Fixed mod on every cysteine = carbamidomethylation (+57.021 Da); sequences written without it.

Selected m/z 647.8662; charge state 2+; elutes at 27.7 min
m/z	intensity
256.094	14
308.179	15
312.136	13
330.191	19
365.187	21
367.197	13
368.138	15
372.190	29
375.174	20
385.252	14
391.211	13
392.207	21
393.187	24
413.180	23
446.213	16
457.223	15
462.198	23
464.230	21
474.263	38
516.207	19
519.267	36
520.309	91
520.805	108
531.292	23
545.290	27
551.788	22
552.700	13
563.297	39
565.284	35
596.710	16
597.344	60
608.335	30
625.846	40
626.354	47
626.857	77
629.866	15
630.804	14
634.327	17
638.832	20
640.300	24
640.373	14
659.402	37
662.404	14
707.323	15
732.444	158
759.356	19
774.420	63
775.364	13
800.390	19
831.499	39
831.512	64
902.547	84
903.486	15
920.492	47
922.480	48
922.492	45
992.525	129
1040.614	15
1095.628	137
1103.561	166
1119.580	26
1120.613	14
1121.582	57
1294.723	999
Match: TPGHAVAIYPIR
Posterior probability: 99%
Mods: none; Chemical formula: C60H95N17O15; Theoretical neutral mass: 1293.7194 Da; Mass error: -1.2 ppm; Intensity explained: 53%; Protein's organism: Caulobacter vibrioides; Precursor neutral mass: 1293.718 Da; Residues whose order the peaks leave open: P2-G3, I8-Y9, P10-I11
Ions assigned:
256.094	14	unknown
308.179	15	unknown
312.136	13	unknown
330.191	19	unknown
365.187	21	unknown
367.197	13	unknown
368.138	15	unknown
372.190	29	unknown
375.174	20	b(4)-H2O
385.252	14	y(3)
391.211	13	unknown
392.207	21	unknown
393.187	24	b(4)
413.180	23	unknown
446.213	16	b(5)-H2O
457.223	15	unknown
462.198	23	unknown
464.230	21	b(5)
474.263	38	unknown
516.207	19	unknown
519.267	36	unknown
520.309	91	y(9)++
520.805	108	y(9)++ isotope
531.292	23	y(4)-NH3
545.290	27	b(6)-H2O
551.788	22	unknown
552.700	13	unknown
563.297	39	b(6)
565.284	35	unknown
596.710	16	unknown
597.344	60	y(11)++
608.335	30	unknown
625.846	40	unknown
626.354	47	unknown
626.857	77	unknown
629.866	15	unknown
630.804	14	unknown
634.327	17	b(7)
638.832	20	unknown
640.300	24	unknown
640.373	14	unknown
659.402	37	unknown
662.404	14	unknown
707.323	15	unknown
732.444	158	y(6)
759.356	19	unknown
774.420	63	unknown
775.364	13	unknown
800.390	19	unknown
831.499	39	unknown
831.512	64	y(7)
902.547	84	y(8)
903.486	15	unknown
920.492	47	unknown
922.480	48	unknown
922.492	45	unknown
992.525	129	unknown
1040.614	15	unknown
1095.628	137	unknown
1103.561	166	unknown
1119.580	26	unknown
1120.613	14	b(11)
1121.582	57	unknown
1294.723	999	prec

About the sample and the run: Taxonomy: Caulobacter vibrioides NA1000. Experimental condition: strain: NA1000; medium: PYE. enzyme=trypsin. Instrument used: timsTOF Pro.